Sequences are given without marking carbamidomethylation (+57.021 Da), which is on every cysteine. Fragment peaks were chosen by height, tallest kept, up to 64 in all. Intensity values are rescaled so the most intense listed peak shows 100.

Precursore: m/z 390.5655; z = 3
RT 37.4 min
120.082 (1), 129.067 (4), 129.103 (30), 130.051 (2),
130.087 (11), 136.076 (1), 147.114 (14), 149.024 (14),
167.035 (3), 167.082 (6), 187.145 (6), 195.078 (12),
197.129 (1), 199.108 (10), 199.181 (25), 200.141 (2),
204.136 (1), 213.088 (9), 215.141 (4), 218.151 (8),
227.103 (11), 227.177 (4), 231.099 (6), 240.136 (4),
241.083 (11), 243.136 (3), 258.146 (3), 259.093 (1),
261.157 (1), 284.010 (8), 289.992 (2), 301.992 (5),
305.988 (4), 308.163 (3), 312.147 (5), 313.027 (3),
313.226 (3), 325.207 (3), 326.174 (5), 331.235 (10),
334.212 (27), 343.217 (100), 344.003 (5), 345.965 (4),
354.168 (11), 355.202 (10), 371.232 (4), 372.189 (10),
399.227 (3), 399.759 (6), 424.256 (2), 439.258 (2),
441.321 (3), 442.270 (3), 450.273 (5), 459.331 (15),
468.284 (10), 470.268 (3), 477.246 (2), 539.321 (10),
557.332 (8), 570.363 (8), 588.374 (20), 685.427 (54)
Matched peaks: y1 +K 147.114; y2 +A 218.151; y3 +L 331.235; y4 +K 459.331; y5 +E 588.374; y6 +P 685.427; y6^2+ 343.217; y7^2+ +I 399.759; b2 +EE 259.093; y1-H2O 129.103; y1-NH3 130.087; y2-H2O 200.141; y3-H2O 313.226; y4-H2O 441.321; y5-H2O 570.363; y6-H2O^2+ 334.212; b2-H2O 241.083; b3-H2O 354.168; a2 231.099; int PE-CO 199.108; int LI-CO 199.181; int EL-CO 215.141; int PE 227.103; int LI 227.177; int EK-H2O 240.136; int EL 243.136; int EK 258.146; int PEK 355.202; int EKL 371.232; int EKLA 442.270; int IPEK 468.284; int PEKLA 539.321
Leading candidate: EELIPEKLAK (prob. 99%)
Mods: none; Elemental formula: C53H92N12O17; Backbone bonds with an ion: 8 of 9; From protein: N-alpha-acetyltransferase 15, NatA auxiliary subunit (NAA15, Q9BXJ9); Residues: 640-649; Protein's organism: Homo sapiens; Neutral mass: 1168.675 Da; Order taken from the database: none

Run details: Species of origin: Homo sapiens. The proteins had been digested by trypsin. Tandem mass spectra were obtained by HCD.